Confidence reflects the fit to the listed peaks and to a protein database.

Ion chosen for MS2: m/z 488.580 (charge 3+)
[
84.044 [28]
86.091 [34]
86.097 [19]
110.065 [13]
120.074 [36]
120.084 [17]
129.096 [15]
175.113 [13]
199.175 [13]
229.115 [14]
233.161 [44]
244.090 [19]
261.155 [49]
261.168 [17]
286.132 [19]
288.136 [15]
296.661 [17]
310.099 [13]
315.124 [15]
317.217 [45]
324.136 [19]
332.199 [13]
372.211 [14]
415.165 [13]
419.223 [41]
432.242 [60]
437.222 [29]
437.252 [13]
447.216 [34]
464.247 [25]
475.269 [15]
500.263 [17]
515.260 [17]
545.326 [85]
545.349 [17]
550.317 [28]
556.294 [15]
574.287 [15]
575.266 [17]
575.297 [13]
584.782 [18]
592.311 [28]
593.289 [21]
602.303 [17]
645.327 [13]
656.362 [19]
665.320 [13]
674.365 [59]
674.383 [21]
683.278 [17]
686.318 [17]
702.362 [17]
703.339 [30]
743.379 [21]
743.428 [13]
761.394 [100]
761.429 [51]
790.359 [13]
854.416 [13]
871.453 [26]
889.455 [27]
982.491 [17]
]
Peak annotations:
y3: 317.217
y4: 432.242
y5: 545.326
y6: 674.365
y7: 761.394
y8: 889.455
y11^2+: 602.303
b2: 261.155
b3: 332.199
b4: 447.216
b6: 703.339
b7: 790.359
y6-H2O: 656.362
y7-H2O: 743.379
y8-H2O: 871.453
y9-H2O^2+: 500.263
y11-H2O^2+: 593.289
b6-NH3: 686.318
a2: 233.161
a4: 419.223
internal-ID: 229.115
internal-DQ: 244.090
immonium E-H2O: 84.044
immonium L/I: 86.097
What it could be: {"FLADQQSEIDGLK": "99%"}
Modifications: none; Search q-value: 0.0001; Protein match: Nucleoprotein TPR (TPR, P12270); Taxon: Homo sapiens; Observed mass: 1462.718 Da; Residues the ladder does not order: F1-L2, G11-K13

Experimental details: The sample derives from Homo sapiens. Conditions of this sample: strain: induced pluripotent stem cell line 606A1, passage 46; material: cell lysate. Enzyme used for proteolysis: trypsin. Mass spectrometer: TripleTOF 5600.